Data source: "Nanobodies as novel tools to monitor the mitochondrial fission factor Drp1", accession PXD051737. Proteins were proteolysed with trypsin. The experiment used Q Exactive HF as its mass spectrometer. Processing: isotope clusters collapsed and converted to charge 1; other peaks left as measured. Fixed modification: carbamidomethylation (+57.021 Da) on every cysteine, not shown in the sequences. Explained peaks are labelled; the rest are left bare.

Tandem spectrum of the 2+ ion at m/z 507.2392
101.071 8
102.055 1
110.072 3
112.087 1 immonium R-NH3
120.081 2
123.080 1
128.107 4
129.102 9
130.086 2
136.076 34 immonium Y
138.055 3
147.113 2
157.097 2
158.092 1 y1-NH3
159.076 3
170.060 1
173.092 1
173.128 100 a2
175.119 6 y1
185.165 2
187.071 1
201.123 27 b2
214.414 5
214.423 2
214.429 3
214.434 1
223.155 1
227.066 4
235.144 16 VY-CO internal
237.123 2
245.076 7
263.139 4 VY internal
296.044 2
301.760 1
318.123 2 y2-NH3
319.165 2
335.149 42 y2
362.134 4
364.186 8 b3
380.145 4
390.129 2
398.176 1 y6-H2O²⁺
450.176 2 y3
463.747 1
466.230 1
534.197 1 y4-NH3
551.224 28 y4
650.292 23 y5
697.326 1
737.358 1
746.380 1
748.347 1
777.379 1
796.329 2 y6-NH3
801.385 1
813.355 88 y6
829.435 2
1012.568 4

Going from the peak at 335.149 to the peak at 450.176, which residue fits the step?
A gap of 115.027 fits aspartate (D), residue mass 115.027.

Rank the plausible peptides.
TVYVTDCR
Assignment confidence: very strong, 99%
Other possibilities: none

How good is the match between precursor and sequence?
Using the theoretical m/z of 507.2397, one obtains an error of -0.9 ppm.

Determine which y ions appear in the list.
y1, y2, y3, y4, y5 and y6.

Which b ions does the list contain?
b2 and b3.

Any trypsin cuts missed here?
Missed sites: 0.